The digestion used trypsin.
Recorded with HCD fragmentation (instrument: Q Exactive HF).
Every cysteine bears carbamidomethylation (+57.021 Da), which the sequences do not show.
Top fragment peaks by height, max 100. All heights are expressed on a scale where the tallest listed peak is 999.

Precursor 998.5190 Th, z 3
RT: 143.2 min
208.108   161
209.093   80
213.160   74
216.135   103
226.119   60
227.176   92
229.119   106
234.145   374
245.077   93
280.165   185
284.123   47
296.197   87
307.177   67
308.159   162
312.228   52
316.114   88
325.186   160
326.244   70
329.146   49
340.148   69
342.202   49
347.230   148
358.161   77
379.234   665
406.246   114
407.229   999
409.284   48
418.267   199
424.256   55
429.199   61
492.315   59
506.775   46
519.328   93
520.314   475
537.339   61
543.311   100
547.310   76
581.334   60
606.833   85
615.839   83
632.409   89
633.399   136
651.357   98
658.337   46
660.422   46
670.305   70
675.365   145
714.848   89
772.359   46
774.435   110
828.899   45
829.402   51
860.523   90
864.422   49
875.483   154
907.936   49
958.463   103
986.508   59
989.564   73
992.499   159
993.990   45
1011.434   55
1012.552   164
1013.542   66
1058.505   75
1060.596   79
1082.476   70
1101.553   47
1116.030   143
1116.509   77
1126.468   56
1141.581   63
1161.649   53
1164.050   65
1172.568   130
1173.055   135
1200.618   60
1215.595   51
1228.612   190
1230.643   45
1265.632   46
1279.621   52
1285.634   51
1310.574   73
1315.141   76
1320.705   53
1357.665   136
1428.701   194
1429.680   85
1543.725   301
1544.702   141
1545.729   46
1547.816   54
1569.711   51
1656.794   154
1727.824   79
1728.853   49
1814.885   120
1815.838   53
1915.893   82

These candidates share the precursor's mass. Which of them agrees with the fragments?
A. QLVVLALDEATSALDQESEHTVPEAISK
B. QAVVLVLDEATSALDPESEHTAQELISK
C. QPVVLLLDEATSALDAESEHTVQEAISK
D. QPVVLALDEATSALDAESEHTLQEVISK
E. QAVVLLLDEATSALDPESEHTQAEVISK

Answer: C, QPVVLLLDEATSALDAESEHTVQEAISK. Tally of matched b and y ions: 5 for A, 2 for B, 33 for C, 7 for D and 10 for E.

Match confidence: 0.99
Marked peaks:
ion	m/z
y2	234.145
y3	347.230
y4	418.267
y5	547.310
y6	675.365
y7	774.435
y8	875.483
y9	1012.552
y9²⁺	506.775
y10	1141.581
y11	1228.612
y12	1357.665
y13	1428.701
y13²⁺	714.848
y14	1543.725
y14²⁺	772.359
y15	1656.794
y15²⁺	828.899
y16	1727.824
y16²⁺	864.422
y17	1814.885
y17²⁺	907.936
y18	1915.893
y18²⁺	958.463
y19²⁺	993.990
y20²⁺	1058.505
y21²⁺	1116.030
y22²⁺	1172.568
y24²⁺	1285.634
b2	226.119
b3	325.186
b4	424.256
b5	537.339
y2-H2O	216.135
y6-NH3	658.337
y22-NH3²⁺	1164.050
b2-H2O	208.108
b2-NH3	209.093
b3-H2O	307.177
b3-NH3	308.159
b4-H2O	406.246
b4-NH3	407.229
b5-H2O	519.328
b5-NH3	520.314
b6-H2O	632.409
b6-NH3	633.399
b8-H2O	860.523
b9-H2O	989.564
b10-H2O	1060.596
b11-H2O	1161.649
b13-NH3	1320.705
b15-H2O	1547.816
b21-H2O²⁺	1101.553
b23-NH3²⁺	1215.595
b24-H2O²⁺	1279.621
b25-H2O²⁺	1315.141
precursor-H2O³⁺	992.499
internal VL	213.160
internal LL	227.176
internal LD	229.119
internal DE	245.077
internal PVV	296.197
internal VVL	312.228
internal DEA	316.114
internal VLL	326.244
internal QEA	329.146
internal LDE-H2O	340.148
internal LLD	342.202
internal LDE	358.161
internal PVVL	409.284
internal LDEA	429.199
y15²⁺ iso1	829.402